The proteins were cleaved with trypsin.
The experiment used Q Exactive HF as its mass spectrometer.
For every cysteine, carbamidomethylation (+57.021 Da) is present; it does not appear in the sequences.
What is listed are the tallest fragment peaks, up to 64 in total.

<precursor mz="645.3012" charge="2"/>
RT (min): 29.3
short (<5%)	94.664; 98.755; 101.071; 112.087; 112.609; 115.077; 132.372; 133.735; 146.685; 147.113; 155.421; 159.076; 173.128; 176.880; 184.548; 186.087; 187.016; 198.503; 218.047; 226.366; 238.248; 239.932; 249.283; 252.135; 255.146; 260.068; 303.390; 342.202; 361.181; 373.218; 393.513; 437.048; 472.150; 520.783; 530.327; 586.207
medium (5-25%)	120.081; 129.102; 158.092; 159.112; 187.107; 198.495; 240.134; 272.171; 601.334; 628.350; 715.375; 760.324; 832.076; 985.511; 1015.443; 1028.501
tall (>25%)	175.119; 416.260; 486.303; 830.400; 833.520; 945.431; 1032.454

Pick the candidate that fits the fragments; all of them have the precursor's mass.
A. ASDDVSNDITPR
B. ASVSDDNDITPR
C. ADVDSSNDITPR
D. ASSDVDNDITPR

B, which is ASVSDDNDITPR. Totals of matched b and y ions: 7 for A, 10 for B, 6 for C and 8 for D.

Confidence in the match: confident
Interpreted peaks:
m/z 1032.454: y(9)
m/z 945.431: y(8)
m/z 830.400: y(7)
m/z 175.119: y(1)
m/z 486.303: y(4)
m/z 272.171: y(2)
m/z 715.375: y(6)
m/z 240.134: b(3)-18
m/z 159.112: internal SV-28
m/z 1015.443: y(9)-17
m/z 158.092: y(1)-17
m/z 601.334: y(5)
m/z 187.107: internal SV
m/z 159.076: b(2)
m/z 373.218: y(3)
m/z 255.146: y(2)-17
m/z 112.087: imm(R-17)